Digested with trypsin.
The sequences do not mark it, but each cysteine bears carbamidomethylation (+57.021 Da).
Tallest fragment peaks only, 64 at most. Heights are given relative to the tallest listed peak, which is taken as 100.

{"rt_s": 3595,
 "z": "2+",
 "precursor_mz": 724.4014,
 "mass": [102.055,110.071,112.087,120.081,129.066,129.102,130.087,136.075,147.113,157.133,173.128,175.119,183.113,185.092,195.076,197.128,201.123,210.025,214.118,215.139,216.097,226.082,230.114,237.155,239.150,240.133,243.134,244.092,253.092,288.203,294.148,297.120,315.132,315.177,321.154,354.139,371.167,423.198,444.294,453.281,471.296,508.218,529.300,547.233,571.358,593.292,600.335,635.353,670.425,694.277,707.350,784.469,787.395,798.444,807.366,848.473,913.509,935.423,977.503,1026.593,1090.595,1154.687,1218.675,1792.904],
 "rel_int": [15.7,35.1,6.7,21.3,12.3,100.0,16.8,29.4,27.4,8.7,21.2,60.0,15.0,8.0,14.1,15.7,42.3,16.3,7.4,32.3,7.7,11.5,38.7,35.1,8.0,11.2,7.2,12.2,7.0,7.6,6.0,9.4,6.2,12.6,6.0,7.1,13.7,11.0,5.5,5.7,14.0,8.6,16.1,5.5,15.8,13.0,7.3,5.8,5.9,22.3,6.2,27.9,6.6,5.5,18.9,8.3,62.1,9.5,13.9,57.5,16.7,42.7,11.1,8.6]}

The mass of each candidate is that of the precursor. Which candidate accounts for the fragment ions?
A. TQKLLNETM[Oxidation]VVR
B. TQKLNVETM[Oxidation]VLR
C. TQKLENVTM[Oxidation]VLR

Select C (TQKLENVTM[Oxidation]VLR). Matching b and y ions: 6 for A, 8 for B and 10 for C.

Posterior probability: 99%
Fragment annotation: y8-CH4SO (913.509); y1 (175.119); y9-CH4SO (1026.593); y10-CH4SO (1154.687); b2 (230.114); y7-CH4SO (784.469); y9 (1090.595); y5-CH4SO (571.358); imm E (102.055); b4 (471.296); y8 (977.503); y10 (1218.675); y7 (848.473); y2 (288.203); b5 (600.335); imm R-NH3 (112.087); y6-CH4SO (670.425); y5 (635.353); b4-H2O (453.281)
Probably co-isolated: LSANEQLGESMDR (2+), giving b2 (201.123); y4 (508.218); y6 (694.277); y7 (807.366); y8 (935.423)